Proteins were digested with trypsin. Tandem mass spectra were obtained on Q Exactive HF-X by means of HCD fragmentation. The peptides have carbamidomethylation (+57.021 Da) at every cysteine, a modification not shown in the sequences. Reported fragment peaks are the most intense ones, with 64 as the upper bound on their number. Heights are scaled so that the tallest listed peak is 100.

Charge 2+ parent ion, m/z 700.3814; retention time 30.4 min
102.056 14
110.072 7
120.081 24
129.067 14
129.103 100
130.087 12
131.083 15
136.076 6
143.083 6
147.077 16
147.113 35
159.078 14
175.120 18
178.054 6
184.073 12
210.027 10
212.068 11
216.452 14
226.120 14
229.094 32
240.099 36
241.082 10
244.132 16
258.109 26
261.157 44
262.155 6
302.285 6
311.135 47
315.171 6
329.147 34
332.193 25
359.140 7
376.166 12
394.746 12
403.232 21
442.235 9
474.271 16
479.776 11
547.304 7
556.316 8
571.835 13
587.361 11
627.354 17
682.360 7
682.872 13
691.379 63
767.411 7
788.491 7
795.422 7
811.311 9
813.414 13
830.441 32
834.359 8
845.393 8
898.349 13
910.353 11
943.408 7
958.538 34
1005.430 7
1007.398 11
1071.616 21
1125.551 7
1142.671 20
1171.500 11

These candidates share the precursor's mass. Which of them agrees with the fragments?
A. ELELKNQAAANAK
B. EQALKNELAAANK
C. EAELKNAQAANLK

The answer is B. The b and y ions that match come to 4 for A, 16 for B and 1 for C.

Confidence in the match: very high
Identified fragments: 102.056 is a1; 129.103 is y1-18; 130.087 is y1-17; 143.083 is internal-AA; 147.113 is y1; 240.099 is b2-18; 241.082 is b2-17; 244.132 is y2-17; 258.109 is b2; 261.157 is y2; 311.135 is b3-18; 315.171 is y3-17; 329.147 is b3; 332.193 is y3; 403.232 is y4; 442.235 is b4; 474.271 is y5; 479.776 is y9^2; 571.835 is y11^2; 587.361 is y6; 627.354 is y12-17^2; 691.379 is prec-18^2; 813.414 is b7; 830.441 is y8; 958.538 is y9; 1071.616 is y10; 1142.671 is y11